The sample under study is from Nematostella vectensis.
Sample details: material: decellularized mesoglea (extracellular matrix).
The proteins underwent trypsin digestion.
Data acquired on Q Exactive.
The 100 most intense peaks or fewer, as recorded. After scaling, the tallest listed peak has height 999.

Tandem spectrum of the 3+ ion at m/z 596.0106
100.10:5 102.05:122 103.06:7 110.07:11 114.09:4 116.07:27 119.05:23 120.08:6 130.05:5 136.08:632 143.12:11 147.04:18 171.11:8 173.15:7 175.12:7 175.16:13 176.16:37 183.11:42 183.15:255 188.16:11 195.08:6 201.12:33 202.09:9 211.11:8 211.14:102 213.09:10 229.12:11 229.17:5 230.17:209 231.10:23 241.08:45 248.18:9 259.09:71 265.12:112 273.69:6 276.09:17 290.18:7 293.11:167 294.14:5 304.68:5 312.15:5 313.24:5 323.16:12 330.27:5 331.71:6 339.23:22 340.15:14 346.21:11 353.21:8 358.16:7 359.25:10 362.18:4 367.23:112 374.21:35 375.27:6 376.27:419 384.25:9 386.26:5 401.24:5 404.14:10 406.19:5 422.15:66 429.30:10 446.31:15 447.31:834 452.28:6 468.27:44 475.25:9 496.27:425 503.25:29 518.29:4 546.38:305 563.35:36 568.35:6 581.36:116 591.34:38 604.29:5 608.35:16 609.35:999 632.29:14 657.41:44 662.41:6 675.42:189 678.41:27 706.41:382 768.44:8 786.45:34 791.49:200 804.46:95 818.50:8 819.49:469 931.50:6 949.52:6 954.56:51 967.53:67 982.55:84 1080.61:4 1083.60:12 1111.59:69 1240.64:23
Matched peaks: [(102.05, "Imm-E"), (103.06, "Imm-E iso1"), (110.07, "Imm-H"), (136.08, "Imm-Y"), (143.12, "internal-VA-CO"), (171.11, "internal-VA"), (183.15, "internal-LP-CO"), (201.12, "internal-EV-CO"), (211.11, "internal-EV-H2O"), (211.14, "internal-LP"), (229.12, "internal-EV"), (230.17, "whole tag"), (231.10, "internal-EE-CO"), (241.08, "internal-EE-H2O"), (259.09, "internal-EE"), (265.12, "internal-YE-CO"), (273.69, "y3^2+"), (293.11, "internal-YE"), (339.23, "a1"), (340.15, "internal-EEV-H2O"), (358.16, "internal-EEV"), (359.25, "y1-NH3"), (367.23, "b1"), (374.21, "internal-PIY"), (376.27, "y1"), (401.24, "b5-H2O^2+"), (404.14, "internal-YEE-H2O"), (406.19, "internal-IYE"), (422.15, "internal-YEE"), (429.30, "y2-H2O"), (447.31, "y2"), (468.27, "a2"), (496.27, "b2"), (503.25, "internal-PIYE"), (546.38, "y3"), (581.36, "a3"), (591.34, "b3-H2O"), (609.35, "b3"), (632.29, "internal-PIYEE"), (657.41, "y4-H2O"), (675.42, "y4"), (678.41, "a4"), (706.41, "b4"), (786.45, "y5-H2O"), (791.49, "a5"), (804.46, "y5"), (819.49, "b5"), (949.52, "y6-H2O"), (954.56, "a6"), (967.53, "y6"), (982.55, "b6"), (1080.61, "y7"), (1083.60, "a7"), (1111.59, "b7"), (1240.64, "b8")]
Candidate: [+229.1629]-HELPIYEEVAK[+229.1629]
Confidence: 99%
Modifications: a TMT 6/10/11-plex tag on the N-terminus and a TMT 6/10/11-plex tag on K11 | Monoisotopic mass: 1785.0078 Da | Mass error: +1.2 ppm | Matched intensity: 94% | Bonds covered: 10 of 10 | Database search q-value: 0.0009 | Protein's organism: Nematostella vectensis